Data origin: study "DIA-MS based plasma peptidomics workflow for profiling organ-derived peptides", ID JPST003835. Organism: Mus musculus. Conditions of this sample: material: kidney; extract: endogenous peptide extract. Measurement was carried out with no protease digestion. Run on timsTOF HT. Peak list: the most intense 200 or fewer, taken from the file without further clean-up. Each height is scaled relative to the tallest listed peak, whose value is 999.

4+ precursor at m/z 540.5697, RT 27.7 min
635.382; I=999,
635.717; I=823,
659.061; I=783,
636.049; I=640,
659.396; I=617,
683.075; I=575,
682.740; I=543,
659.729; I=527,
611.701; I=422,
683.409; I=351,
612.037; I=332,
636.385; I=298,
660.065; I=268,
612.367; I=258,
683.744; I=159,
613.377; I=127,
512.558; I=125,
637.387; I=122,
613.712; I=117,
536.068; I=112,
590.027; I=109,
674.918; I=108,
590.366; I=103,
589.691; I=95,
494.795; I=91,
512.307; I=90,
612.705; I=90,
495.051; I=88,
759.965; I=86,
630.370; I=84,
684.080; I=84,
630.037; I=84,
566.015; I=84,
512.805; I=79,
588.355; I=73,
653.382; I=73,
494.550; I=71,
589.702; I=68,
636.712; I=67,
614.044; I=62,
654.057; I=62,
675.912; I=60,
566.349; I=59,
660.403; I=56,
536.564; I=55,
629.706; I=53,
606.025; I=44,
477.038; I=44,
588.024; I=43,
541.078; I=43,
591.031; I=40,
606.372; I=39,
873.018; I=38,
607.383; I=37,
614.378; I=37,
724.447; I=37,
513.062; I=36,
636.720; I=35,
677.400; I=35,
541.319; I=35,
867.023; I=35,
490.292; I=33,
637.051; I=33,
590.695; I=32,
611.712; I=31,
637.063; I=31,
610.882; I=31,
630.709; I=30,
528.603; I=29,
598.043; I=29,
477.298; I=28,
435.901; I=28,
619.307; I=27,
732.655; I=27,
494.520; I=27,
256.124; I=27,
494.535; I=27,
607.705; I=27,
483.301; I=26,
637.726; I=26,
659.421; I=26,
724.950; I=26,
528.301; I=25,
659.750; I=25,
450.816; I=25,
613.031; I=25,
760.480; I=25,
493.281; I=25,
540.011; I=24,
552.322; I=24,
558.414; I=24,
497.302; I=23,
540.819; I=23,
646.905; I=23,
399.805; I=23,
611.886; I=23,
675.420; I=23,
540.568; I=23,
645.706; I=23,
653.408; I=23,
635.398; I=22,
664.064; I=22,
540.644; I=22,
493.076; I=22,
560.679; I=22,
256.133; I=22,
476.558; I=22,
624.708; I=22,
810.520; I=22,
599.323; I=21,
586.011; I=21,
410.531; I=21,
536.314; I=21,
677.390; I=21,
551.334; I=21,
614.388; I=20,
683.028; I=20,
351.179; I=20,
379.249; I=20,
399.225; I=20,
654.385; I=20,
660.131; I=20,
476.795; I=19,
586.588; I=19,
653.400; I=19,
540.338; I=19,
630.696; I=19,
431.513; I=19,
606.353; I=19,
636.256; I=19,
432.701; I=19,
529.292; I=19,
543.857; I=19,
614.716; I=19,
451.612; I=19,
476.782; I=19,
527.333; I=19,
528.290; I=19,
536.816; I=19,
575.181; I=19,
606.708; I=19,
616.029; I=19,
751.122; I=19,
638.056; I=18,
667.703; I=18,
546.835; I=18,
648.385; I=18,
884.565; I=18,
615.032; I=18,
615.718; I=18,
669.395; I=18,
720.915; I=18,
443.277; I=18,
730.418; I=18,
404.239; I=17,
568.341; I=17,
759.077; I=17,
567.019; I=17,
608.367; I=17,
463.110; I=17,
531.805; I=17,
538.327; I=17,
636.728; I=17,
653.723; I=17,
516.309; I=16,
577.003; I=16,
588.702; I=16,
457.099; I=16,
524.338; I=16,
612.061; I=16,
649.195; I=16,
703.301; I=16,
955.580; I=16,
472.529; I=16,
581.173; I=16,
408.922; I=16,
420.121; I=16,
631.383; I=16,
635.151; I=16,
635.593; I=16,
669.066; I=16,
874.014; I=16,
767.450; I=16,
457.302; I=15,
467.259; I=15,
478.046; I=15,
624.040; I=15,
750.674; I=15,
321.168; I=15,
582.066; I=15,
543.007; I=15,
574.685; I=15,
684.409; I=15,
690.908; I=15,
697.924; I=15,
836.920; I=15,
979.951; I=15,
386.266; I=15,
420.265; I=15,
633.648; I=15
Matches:
* [+42.0106]-AAAAASRAVGAKLGLREIRVH	0.99
Modifications: acetylation on the N-terminus | Chemical formula: C93H163N33O26 | Error: +2.3 ppm | Bond coverage: 11 of 20 | From protein: NADH dehydrogenase [ubiquinone] 1 alpha subcomplex subunit 2 (Ndufa2, Q9CQ75) | Location: 2-22 | Taxon: Mus musculus | Precursor neutral mass: 2158.250 Da | Order not shown by the fragments: S6-R7, G10-A11, G14-H21
Peak assignments: 256.133 b3 | 321.168 b7^2 | 483.301 y13^3 | 490.292 y8^2 | 494.550 y19^4 | 512.307 y20^4 | 512.558 y20^4 M+1 | 512.805 y20^4 M+2 | 536.068 p-18^4 | 536.314 p-17^4 | 538.327 y9-17^2 | 540.568 p^4 | 540.819 p^4 M+1 | 546.835 y9^2 | 588.024 y16^3 | 588.355 y16^3 M+1 | 610.882 y10^2 | 611.701 y17^3 | 612.037 y17^3 M+1 | 612.367 y17^3 M+2 | 612.705 y17^3 M+3 | 635.382 y18^3 | 635.717 y18^3 M+1 | 636.049 y18^3 M+2 | 636.385 y18^3 M+3 | 659.061 y19^3 | 659.396 y19^3 M+1 | 659.729 y19^3 M+2 | 660.065 y19^3 M+3 | 674.918 y12^2 | 675.420 y12^2 M+1 | 682.740 y20^3 | 683.075 y20^3 M+1 | 683.409 y20^3 M+2 | 683.744 y20^3 M+3 | 724.447 y13^2 | 724.950 y13^2 M+1 | 759.965 y14^2 | 873.018 y16-17^2